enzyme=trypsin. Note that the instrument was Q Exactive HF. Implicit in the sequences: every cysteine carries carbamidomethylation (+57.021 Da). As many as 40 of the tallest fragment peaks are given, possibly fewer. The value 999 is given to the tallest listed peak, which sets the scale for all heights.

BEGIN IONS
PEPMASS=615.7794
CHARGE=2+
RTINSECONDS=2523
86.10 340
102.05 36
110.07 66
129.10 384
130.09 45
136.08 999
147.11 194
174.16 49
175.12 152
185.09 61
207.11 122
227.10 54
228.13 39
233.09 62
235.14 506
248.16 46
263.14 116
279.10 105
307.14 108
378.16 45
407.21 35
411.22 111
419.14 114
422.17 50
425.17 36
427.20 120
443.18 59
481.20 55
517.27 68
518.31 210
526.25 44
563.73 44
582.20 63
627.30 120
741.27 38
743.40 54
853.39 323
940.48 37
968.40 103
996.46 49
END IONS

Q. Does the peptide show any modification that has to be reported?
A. Negative.

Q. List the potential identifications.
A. VYDPETDYTK - confident, 99%

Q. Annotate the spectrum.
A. y1 147.11; y2 248.16; y3 411.22; y4 526.25; y5 627.30; y7 853.39; y7(2+) 427.20; b2 263.14; b3 378.16; y1-H2O 129.10; y1-NH3 130.09; a2 235.14; internal PE 227.10; internal YD 279.10; internal DPET 443.18; E immonium 102.05; Y immonium 136.08

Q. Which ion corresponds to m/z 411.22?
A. At m/z 411.22: y3, corresponding to the last 3 residues (YTK), charge 1+.

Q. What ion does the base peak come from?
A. m/z 136.08 is assigned as Y immonium, that is, the immonium ion of tyrosine.

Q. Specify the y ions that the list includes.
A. y1, y2, y3, y4, y5 and y7.

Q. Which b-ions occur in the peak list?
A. b2 and b3.